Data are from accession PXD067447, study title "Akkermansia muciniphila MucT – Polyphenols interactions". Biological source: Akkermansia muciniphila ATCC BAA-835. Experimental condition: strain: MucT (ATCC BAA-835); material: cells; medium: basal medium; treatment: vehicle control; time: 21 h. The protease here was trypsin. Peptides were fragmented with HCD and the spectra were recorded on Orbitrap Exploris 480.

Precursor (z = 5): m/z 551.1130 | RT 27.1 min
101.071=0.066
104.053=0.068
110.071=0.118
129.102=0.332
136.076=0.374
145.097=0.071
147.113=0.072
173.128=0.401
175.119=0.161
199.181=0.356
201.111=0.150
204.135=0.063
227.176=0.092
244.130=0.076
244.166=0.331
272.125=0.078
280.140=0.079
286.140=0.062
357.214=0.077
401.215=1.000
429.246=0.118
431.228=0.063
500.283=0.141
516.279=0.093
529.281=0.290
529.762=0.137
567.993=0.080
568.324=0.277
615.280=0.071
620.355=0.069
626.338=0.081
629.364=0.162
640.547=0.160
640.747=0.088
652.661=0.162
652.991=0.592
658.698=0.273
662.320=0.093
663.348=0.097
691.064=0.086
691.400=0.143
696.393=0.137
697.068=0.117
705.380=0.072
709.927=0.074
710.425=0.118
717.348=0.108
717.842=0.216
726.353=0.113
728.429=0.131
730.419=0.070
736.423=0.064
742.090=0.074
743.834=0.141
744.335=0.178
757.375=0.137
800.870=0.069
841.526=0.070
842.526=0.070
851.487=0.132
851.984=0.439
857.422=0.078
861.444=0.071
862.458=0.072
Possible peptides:
#1 AAHSDIPFKRLPVKIIGTGSYVPER (60%)
Fragment annotation:
101.071=0.066 <unknown>
104.053=0.068 <unknown>
110.071=0.118 <immonium H>
129.102=0.332 <unknown>
136.076=0.374 <immonium Y>
145.097=0.071 <unknown>
147.113=0.072 <unknown>
173.128=0.401 <unknown>
175.119=0.161 <y1+>
199.181=0.356 <unknown>
201.111=0.150 <y3++>
204.135=0.063 <unknown>
227.176=0.092 <unknown>
244.130=0.076 <unknown>
244.166=0.331 <unknown>
272.125=0.078 <unknown>
280.140=0.079 <b3+>
286.140=0.062 <unknown>
357.214=0.077 <unknown>
401.215=1.000 <y3+>
429.246=0.118 <unknown>
431.228=0.063 <unknown>
500.283=0.141 <y4+>
516.279=0.093 <unknown>
529.281=0.290 <unknown>
529.762=0.137 <unknown>
567.993=0.080 <unknown>
568.324=0.277 <unknown>
615.280=0.071 <unknown>
620.355=0.069 <unknown>
626.338=0.081 <unknown>
629.364=0.162 <unknown>
640.547=0.160 <unknown>
640.747=0.088 <unknown>
652.661=0.162 <unknown>
652.991=0.592 <unknown>
658.698=0.273 <unknown>
662.320=0.093 <unknown>
663.348=0.097 <y5+>
691.064=0.086 <unknown>
691.400=0.143 <unknown>
696.393=0.137 <unknown>
697.068=0.117 <b20+++>
705.380=0.072 <unknown>
709.927=0.074 <unknown>
710.425=0.118 <unknown>
717.348=0.108 <unknown>
717.842=0.216 <unknown>
726.353=0.113 <unknown>
728.429=0.131 <unknown>
730.419=0.070 <unknown>
736.423=0.064 <unknown>
742.090=0.074 <unknown>
743.834=0.141 <unknown>
744.335=0.178 <unknown>
757.375=0.137 <unknown>
800.870=0.069 <unknown>
841.526=0.070 <unknown>
842.526=0.070 <unknown>
851.487=0.132 <unknown>
851.984=0.439 <unknown>
857.422=0.078 <unknown>
861.444=0.071 <unknown>
862.458=0.072 <unknown>
Probably co-isolated: LLDGVPEKSGAYKLVISPQGK/4 at m/z 550.57, with 147.113 -> y1+ | 204.135 -> y2+ | 227.176 -> b2+ | 429.246 -> y4+ | 516.279 -> y5+ | 629.364 -> y6+ | 728.429 -> y7+